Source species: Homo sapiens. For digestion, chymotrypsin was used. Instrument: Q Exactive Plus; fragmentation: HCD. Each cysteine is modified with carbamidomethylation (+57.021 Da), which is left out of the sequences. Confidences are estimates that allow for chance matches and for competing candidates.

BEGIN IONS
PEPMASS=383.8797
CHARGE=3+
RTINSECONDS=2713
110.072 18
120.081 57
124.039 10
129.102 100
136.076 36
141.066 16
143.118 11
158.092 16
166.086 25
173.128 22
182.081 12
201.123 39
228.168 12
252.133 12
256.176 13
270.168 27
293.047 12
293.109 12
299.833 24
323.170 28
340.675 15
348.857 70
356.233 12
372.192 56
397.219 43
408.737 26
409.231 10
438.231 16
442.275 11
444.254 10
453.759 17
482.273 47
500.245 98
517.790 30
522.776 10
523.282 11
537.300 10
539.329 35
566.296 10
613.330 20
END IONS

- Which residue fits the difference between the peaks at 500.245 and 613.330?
  Delta = 113.085; match: leucine or isoleucine (L/I) (residue mass 113.084).

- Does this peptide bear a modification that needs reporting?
  None.

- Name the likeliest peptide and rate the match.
  1) RVEDLVKQY, 0.99

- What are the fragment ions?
  120.081: b2-17(2+)
136.076: Imm-Y
182.081: y1
256.176: b2
293.109: y2-17
438.231: y3
500.245: b4
537.300: y4
613.330: b5

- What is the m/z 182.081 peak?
  m/z 182.081 = y1; the last residue (Y), charge 1+.